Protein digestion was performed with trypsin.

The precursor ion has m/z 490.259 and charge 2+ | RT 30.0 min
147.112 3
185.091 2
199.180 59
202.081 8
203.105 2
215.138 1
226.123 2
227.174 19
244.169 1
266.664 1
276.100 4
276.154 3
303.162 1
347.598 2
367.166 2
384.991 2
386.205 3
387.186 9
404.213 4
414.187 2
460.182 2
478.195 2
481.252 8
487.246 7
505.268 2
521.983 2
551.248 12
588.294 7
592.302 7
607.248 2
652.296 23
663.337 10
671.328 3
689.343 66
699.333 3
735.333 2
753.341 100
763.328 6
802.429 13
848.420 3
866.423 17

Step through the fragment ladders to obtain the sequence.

Precursor m/z 490.259 at 2+ works out to 978.503 Da neutral mass.

We read the y series from the C-terminus, starting from water plus a proton (19.018):
y1 147.112: +128.094 = K
y2 276.154: +129.042 = E
y3 404.213: +128.059 = Q
y4 551.248: +147.035 = M(+15.99)
y5 652.296: +101.048 = T
y6 753.341: +101.045 = T
y7 866.423: +113.082 = L/I
Beyond the last y ion, up to the whole peptide (MH+): 113.09 = L/I

The matched peptide reads LLTTM[Oxidation]QEK and has a calculated mass of 978.506 Da. Caveat: nothing in these steps tells L from I.

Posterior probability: 99%
What each peak is: 147.11 y1, 199.18 a2, 215.14 internal-LT, 227.17 b2, 276.10 internal-M[Oxidation]Q, 276.15 y2, 386.21 y3-H2O, 387.19 y3-NH3, 404.21 y3, 478.20 internal-TTM[Oxidation]Q, 481.25 p-H2O^2+, 487.25 y4-CH4SO, 551.25 y4, 588.29 y5-CH4SO, 652.30 y5, 689.34 y6-CH4SO, 735.33 y6-H2O, 753.34 y6, 802.43 y7-CH4SO, 848.42 y7-H2O, 866.42 y7